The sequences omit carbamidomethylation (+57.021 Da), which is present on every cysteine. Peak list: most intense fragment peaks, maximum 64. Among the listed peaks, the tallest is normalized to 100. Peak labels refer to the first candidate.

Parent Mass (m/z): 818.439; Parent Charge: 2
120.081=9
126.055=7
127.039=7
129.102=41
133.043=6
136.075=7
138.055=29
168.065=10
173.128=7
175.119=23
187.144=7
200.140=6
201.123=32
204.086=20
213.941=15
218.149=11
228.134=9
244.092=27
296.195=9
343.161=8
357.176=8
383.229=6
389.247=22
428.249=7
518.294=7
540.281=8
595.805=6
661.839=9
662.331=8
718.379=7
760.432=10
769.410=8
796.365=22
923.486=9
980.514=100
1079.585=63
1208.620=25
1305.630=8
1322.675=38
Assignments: 136.075 (imm Y); 173.128 (a(2)); 175.119 (y(1)); 200.140 (IN-28 internal); 201.123 (b(2)); 228.134 (IN internal); 244.092 (NE internal); 296.195 (b(3)-18); 343.161 (NEV internal); 357.176 (INE internal); 389.247 (y(3)); 428.249 (b(4)); 518.294 (y(4)); 595.805 (y(10)-18^2+); 661.839 (y(11)^2+); 718.379 (y(12)^2+); 760.432 (y(6)); 923.486 (y(7)); 980.514 (y(8)); 1079.585 (y(9)); 1208.620 (y(10)); 1305.630 (y(11)-17); 1322.675 (y(11))
Possible sequences: {"VTINEVGYNKETIR": "almost certain"}
Mods: none
Formula: C71H118N20O24
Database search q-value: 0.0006
Source protein: Uncharacterized protein (DPMN_141142, A0A9D4JJM3)
Organism: Dreissena polymorpha
Specificity: one end was not made by the enzyme
Residues whose order the peaks leave open: V1-T2, N9-K10, T12-I13

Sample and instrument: Biological source: Dreissena polymorpha. Digestion protease: trypsin. These spectra were measured on Q Exactive HF.